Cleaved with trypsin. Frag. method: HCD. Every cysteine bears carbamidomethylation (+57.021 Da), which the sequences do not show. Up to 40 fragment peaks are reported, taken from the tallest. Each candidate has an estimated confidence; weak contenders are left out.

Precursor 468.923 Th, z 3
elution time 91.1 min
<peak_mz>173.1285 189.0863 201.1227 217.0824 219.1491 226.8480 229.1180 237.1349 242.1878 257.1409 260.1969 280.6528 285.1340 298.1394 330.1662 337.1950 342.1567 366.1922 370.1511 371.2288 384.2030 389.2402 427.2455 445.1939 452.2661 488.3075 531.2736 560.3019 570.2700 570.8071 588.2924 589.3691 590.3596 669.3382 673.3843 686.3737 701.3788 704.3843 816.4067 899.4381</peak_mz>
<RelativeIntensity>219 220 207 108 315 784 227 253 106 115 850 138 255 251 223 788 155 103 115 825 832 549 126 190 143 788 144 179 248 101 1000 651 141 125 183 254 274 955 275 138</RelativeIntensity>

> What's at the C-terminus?
The residue is lysine (K).

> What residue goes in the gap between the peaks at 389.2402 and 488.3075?
The observed gap, 99.0673, agrees with the residue mass of valine (V), 99.0684.

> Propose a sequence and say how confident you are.
FVHFGIDTVELK, very strong

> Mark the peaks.
int TV-CO 173.1285; int DT-CO 189.0863; int TV 201.1227; int DT 217.0824; a2 219.1491; int ID 229.1180; int VH 237.1349; y2-H2O 242.1878; int HF-CO 257.1409; y2 260.1969; int HF 285.1340; int IDT 330.1662; int HFG 342.1567; b3-H2O 366.1922; y3-H2O 371.2288; b3 384.2030; y3 389.2402; int DTVE 445.1939; y4 488.3075; b4 531.2736; a5 560.3019; y10-H2O 2+ 570.8071; b5 588.2924; a6 673.3843; y6-H2O 686.3737; b6 701.3788; y6 704.3843; b7 816.4067; b8-H2O 899.4381